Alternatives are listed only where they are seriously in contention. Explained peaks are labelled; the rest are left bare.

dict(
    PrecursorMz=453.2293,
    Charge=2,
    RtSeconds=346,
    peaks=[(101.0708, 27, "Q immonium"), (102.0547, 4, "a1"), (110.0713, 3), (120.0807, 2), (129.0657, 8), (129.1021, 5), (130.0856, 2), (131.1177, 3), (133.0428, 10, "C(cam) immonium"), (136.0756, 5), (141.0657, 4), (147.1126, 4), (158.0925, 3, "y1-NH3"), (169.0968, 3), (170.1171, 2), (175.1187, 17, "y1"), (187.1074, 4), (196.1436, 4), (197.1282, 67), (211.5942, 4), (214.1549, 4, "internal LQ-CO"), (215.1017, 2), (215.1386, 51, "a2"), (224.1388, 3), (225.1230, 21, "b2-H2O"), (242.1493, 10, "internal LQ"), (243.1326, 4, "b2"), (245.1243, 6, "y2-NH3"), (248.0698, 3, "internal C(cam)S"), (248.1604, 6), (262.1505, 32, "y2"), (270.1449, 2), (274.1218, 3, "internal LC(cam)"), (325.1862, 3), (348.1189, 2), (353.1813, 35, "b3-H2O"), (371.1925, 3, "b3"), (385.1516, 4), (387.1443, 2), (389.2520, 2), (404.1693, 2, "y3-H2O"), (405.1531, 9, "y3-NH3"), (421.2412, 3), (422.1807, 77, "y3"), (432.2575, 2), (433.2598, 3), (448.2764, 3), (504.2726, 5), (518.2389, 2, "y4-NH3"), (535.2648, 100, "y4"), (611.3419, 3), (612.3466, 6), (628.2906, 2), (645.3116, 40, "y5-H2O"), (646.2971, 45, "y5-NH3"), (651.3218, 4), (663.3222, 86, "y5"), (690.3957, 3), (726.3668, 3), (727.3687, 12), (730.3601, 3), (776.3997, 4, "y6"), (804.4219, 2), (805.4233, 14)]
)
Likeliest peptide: ELQLC(cam)SR
Confidence in the match: favoured, 75%
Runners-up: EIQLC(cam)SR (outside chance, 25%)
Precursor neutral mass: 904.444 Da

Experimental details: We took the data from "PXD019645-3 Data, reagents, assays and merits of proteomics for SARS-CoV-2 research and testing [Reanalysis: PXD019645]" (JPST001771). The study provides deep proteomes of cell line models used in SARS-CoV-2 research (Calu-3, Caco-2, ACE2-transfected A549, Vero E6) and follows proteome changes upon SARS-CoV-2 infection of Vero E6 cells. It also builds spectral libraries for DIA and PRM assays of viral proteins. Recorded for this sample: material: cells. Digestion enzyme: trypsin. Spectra were acquired on Orbitrap Fusion Lumos.